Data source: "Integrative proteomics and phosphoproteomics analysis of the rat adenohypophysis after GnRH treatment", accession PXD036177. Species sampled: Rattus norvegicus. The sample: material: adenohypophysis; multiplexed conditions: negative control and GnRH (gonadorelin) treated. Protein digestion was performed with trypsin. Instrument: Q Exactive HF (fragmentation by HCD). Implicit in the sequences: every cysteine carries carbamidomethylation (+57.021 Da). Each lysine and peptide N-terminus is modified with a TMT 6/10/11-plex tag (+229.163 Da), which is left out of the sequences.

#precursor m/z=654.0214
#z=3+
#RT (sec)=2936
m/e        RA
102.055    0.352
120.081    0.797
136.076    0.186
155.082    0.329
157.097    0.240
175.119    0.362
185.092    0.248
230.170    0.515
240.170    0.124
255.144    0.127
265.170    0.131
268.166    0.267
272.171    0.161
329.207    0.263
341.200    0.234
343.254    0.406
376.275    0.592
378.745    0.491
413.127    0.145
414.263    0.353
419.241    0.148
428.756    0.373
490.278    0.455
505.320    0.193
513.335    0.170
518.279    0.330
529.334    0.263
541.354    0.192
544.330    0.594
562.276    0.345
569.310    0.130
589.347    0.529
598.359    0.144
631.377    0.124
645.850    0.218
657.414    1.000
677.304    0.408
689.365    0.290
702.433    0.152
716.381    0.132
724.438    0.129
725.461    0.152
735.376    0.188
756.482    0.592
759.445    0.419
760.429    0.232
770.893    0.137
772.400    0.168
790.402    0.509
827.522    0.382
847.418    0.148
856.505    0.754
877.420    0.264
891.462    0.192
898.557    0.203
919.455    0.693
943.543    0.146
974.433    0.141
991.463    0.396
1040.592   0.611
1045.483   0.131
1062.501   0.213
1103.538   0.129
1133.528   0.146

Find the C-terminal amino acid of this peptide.
Arginine (R).

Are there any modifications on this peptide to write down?
No reportable modification.

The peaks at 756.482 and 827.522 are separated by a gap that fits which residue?
The interval measures 71.040 and matches alanine (A), residue mass 71.037.

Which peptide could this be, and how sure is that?
VNTLVAAANSLDNLCR
Estimated probability: 0.99

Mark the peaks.
175.119 = y1, 230.170 = cleaved tag, 544.330 = b3, 562.276 = y4, 657.414 = b4, 677.304 = y5, 756.482 = b5, 827.522 = b6, 877.420 = y7, 898.557 = b7, 974.433 = y8-NH3, 991.463 = y8, 1045.483 = y9-NH3, 1062.501 = y9, 1133.528 = y10
Probably co-isolated: IWCTEPSPGIVAFPR, 3+, precursor 653.68. Ions: 272.171 = y2, 419.241 = y3, 490.278 = y4, 529.334 = b2, 589.347 = y5, 689.365 = b3, 702.433 = y6, 856.505 = y8, 919.455 = b5, 943.543 = y9, 1040.592 = y10, 1103.538 = b7